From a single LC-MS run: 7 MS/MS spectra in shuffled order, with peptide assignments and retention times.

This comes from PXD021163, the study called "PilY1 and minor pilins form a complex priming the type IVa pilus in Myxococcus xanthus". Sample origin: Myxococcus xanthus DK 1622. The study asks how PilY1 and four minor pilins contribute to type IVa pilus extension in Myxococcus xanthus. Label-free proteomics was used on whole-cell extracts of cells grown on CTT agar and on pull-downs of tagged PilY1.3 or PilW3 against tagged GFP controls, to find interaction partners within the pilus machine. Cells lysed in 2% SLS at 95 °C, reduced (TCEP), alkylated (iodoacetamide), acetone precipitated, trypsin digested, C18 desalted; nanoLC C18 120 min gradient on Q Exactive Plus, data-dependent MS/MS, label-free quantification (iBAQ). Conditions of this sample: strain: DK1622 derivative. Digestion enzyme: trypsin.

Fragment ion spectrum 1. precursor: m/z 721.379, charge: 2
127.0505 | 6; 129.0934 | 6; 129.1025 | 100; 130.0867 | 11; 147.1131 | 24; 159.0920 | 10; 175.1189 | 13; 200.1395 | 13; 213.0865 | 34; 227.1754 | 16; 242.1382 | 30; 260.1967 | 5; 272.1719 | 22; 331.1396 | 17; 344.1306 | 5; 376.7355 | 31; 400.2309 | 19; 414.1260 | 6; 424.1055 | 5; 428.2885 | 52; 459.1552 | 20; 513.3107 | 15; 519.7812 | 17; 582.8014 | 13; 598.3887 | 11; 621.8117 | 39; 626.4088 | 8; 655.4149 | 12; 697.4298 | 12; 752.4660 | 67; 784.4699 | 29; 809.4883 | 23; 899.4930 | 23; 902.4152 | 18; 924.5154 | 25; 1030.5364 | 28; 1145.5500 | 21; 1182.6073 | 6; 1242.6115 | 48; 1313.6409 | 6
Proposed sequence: KAPDMDSALIQPR - confident, 99%
Marked peaks: 175.1189 y1 | 200.1395 b2 | 272.1719 y2 | 344.1306 int(PDM) | 400.2309 y3 | 459.1552 int(PDMD) | 513.3107 y4 | 621.8117 y11²⁺ | 697.4298 y6 | 784.4699 y7 | 899.4930 y8 | 1030.5364 y9 | 1145.5500 y10 | 1242.6115 y11 | 1313.6409 y12
tR = 25.8 min

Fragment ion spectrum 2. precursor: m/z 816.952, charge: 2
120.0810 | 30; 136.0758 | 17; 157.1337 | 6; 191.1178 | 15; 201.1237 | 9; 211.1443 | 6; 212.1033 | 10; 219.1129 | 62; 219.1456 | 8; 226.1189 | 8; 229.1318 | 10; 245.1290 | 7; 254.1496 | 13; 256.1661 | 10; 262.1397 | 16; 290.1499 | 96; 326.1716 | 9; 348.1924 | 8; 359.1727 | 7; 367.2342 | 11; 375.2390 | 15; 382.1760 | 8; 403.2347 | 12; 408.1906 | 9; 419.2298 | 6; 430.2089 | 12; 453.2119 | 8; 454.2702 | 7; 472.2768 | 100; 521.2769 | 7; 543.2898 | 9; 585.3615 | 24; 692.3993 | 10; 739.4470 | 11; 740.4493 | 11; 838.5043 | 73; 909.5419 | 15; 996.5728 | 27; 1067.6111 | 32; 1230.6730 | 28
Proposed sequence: FAALYASAPGVLPLDK - confident, 99%
Marked peaks: 120.0810 F immonium | 136.0758 Y immonium | 191.1178 a2 | 211.1443 int(LP) | 219.1129 b2 | 226.1189 int(APG) | 254.1496 int(PGV) | 256.1661 int(AAL) | 262.1397 y2 | 290.1499 b3 | 326.1716 int(PLD) | 348.1924 int(ALY) | 367.2342 int(PGVL) | 375.2390 a4 | 403.2347 b4 | 419.2298 int(AALY) | 454.2702 y4-H2O | 472.2768 y4 | 585.3615 y5 | 838.5043 y8 | 909.5419 y9 | 996.5728 y10 | 1067.6111 y11 | 1230.6730 y12
tR = 53.3 min

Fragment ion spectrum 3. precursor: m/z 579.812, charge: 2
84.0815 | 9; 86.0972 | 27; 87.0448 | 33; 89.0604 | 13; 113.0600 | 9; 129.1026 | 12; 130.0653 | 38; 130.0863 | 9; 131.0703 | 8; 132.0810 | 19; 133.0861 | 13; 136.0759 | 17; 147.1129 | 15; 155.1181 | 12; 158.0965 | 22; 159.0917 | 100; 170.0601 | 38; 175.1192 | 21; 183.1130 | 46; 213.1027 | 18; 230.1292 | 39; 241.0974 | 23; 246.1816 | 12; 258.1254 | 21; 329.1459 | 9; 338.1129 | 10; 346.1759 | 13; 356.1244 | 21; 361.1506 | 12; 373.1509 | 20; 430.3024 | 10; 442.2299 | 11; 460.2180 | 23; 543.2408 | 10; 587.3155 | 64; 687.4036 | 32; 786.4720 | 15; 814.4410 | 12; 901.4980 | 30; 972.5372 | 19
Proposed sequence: WADVGAEALVK - confident, 99%
Marked peaks: 84.0815 K-NH3 immonium | 86.0972 L/I immonium | 129.1026 y1-H2O | 130.0863 y1-NH3 | 147.1129 y1 | 159.0917 W immonium | 230.1292 a2 | 246.1816 y2 | 258.1254 b2 | 329.1459 int(GAEA) | 373.1509 b3 | 430.3024 y4 | 687.4036 y7 | 786.4720 y8 | 901.4980 y9 | 972.5372 y10
tR = 36.7 min

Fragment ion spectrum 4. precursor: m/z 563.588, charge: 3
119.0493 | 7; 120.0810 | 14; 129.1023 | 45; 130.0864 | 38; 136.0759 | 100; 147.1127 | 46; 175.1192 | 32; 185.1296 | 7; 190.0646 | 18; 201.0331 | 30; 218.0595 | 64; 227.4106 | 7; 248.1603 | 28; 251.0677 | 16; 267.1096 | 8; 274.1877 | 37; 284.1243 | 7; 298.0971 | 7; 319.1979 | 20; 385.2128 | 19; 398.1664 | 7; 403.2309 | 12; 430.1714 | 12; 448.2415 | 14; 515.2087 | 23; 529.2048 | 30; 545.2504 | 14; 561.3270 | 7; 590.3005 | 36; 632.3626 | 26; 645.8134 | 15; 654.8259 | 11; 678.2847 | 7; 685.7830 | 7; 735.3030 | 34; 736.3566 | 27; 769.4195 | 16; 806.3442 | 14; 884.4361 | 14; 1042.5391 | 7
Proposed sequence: GC(+57.02)YEHC(+57.02)LHAIEATK - confident, 99%
Marked peaks: 129.1023 y1-H2O | 130.0864 y1-NH3 | 136.0759 Y immonium | 147.1127 y1 | 185.1296 int(AI) | 190.0646 a2 | 218.0595 b2 | 248.1603 y2 | 267.1096 int(EH) | 298.0971 int(HC(+57.02)) | 319.1979 y3 | 385.2128 y7²⁺ | 430.1714 int(YEH) | 448.2415 y4 | 529.2048 b8²⁺ | 561.3270 y5 | 590.3005 y10²⁺ | 632.3626 y6 | 645.8134 y11-H2O²⁺ | 654.8259 y11²⁺ | 685.7830 b11²⁺ | 736.3566 y12²⁺ | 769.4195 y7 | 1042.5391 y9
tR = 17.6 min

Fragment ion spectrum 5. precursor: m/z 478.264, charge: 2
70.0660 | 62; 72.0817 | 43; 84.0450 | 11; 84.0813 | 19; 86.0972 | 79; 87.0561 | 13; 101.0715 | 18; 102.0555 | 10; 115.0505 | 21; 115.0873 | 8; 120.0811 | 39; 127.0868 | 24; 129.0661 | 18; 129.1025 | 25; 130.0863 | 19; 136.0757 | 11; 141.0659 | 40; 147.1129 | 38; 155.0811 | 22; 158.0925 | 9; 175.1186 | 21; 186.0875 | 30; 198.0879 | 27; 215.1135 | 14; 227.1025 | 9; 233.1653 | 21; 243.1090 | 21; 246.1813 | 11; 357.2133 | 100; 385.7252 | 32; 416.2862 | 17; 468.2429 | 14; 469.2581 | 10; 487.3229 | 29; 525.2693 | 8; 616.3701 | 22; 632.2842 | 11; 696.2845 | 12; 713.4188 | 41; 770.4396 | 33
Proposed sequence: GGAGPEAGLVK - confident, 99%
Marked peaks: 70.0660 P immonium | 72.0817 V immonium | 84.0450 E-H2O immonium | 84.0813 K-NH3 immonium | 86.0972 L/I immonium | 87.0561 a2 | 101.0715 int(GA-CO) | 102.0555 E immonium | 115.0505 b2 | 127.0868 int(GP-CO) | 129.0661 int(GA) | 129.1025 y1-H2O | 130.0863 y1-NH3 | 147.1129 y1 | 155.0811 int(GP) | 158.0925 a3 | 186.0875 b3 | 215.1135 a4 | 227.1025 int(PE) | 243.1090 b4 | 246.1813 y2 | 357.2133 y7²⁺ | 385.7252 y8²⁺ | 416.2862 y4 | 468.2429 int(PEAGL) | 469.2581 p-H2O²⁺ | 487.3229 y5 | 616.3701 y6 | 713.4188 y7 | 770.4396 y8
tR = 15.9 min

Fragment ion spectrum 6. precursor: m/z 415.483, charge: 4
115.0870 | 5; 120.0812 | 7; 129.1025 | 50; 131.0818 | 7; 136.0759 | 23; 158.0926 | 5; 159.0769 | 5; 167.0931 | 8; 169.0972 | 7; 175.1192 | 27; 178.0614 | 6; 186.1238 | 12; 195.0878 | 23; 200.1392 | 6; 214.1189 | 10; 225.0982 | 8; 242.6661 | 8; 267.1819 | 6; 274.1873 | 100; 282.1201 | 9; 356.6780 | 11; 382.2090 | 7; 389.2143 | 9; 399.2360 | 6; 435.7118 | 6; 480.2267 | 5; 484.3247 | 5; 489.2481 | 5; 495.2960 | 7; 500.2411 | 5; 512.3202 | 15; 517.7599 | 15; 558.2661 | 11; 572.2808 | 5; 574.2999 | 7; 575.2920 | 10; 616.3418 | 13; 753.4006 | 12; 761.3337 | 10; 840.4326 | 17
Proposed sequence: GKVNLIGHSHGGLDVR - confident, 99%
Marked peaks: 158.0926 y1-NH3 | 167.0931 int(GH-CO) | 169.0972 b2-NH3 | 175.1192 y1 | 186.1238 b2 | 195.0878 int(GH) | 214.1189 int(VN) | 225.0982 int(HS) | 267.1819 b3-H2O | 274.1873 y2 | 282.1201 int(GHS) | 382.2090 b4-NH3 | 389.2143 y3 | 399.2360 b4 | 484.3247 a5 | 489.2481 y9²⁺ | 495.2960 b5-NH3 | 512.3202 b5 | 517.7599 y10²⁺ | 574.2999 y11²⁺ | 616.3418 y6 | 753.4006 y7 | 840.4326 y8
tR = 15.8 min

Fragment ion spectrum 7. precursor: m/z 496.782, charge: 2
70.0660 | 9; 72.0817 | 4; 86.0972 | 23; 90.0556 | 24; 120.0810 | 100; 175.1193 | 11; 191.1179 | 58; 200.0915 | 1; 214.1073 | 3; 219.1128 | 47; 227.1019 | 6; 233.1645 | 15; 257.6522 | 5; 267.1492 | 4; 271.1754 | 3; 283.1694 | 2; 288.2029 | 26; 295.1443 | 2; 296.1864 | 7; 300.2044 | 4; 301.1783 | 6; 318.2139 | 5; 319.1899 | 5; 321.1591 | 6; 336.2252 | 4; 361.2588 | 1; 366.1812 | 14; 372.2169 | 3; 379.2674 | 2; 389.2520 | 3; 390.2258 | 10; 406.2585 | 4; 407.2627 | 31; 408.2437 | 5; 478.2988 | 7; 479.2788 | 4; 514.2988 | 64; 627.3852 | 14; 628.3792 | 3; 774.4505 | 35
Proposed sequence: AFFIPELR - confident, 99%
Marked peaks: 70.0660 P immonium | 86.0972 L/I immonium | 120.0810 F immonium | 175.1193 y1 | 191.1179 a2 | 219.1128 b2 | 227.1019 int(PE) | 257.6522 y4²⁺ | 267.1492 int(FF-CO) | 271.1754 y2-NH3 | 288.2029 y2 | 295.1443 int(FF) | 366.1812 b3 | 514.2988 y4 | 627.3852 y5 | 774.4505 y6
tR = 52.6 min